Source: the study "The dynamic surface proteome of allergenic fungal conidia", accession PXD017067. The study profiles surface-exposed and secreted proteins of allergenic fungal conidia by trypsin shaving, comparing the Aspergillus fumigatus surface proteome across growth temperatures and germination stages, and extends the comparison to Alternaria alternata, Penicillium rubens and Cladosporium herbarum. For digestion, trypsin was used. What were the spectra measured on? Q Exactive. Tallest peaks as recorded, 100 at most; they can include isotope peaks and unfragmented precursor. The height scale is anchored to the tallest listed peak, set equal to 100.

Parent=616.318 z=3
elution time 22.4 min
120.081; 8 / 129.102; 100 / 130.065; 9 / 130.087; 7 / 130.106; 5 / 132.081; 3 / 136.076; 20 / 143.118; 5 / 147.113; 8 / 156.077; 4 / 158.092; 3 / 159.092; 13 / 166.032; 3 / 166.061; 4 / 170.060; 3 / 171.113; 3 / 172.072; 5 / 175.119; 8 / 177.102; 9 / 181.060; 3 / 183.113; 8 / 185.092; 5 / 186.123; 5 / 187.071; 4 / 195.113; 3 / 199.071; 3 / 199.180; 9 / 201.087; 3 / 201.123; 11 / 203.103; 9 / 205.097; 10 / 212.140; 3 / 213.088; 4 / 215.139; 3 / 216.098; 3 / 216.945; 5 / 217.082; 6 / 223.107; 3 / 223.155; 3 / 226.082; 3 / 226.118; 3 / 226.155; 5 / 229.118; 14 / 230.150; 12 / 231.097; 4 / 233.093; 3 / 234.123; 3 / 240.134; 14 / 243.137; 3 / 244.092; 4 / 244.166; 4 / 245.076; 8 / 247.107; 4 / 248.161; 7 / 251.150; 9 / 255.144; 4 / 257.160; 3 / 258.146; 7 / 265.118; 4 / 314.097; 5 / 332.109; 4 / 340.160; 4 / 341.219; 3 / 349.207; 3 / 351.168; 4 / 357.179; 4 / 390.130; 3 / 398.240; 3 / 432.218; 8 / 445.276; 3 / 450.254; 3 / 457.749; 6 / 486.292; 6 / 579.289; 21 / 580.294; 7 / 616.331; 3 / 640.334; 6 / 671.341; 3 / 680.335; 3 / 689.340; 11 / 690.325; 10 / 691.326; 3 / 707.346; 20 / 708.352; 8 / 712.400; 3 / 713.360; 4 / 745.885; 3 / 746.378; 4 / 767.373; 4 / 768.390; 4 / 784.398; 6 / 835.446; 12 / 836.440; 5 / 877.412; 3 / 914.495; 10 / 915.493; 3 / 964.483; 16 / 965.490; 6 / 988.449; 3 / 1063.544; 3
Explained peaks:
* 120.08 = imm. F
* 158.09 = y1-NH3
* 172.07 = b2
* 175.12 = y1
* 340.16 = b4-NH3
* 357.18 = b7²⁺
* 432.22 = y4
* 579.29 = y5
* 580.29 = y5 M+1
* 680.34 = y12-H2O²⁺
* 689.34 = y12²⁺
* 690.33 = y6-NH3
* 691.33 = y6-NH3 M+1
* 707.35 = y6
* 708.35 = y6 M+1
* 713.36 = b7
* 745.89 = y13²⁺
* 767.37 = b8-NH3
* 784.40 = b8
* 835.45 = y7
* 964.48 = y8
* 965.49 = y8 M+1
* 1063.54 = y9
Call: NGGKIENAVEKQFEAGR, 99%
Modifications: none
Bond coverage: 11 of 16
From protein: 40S ribosomal protein S8 (AA0117_g7983, A0A177E1U9)
Measured neutral mass: 1845.932 Da
Stretches of unproven order: N1-G2, G3-K4, E6-N7, E14-G16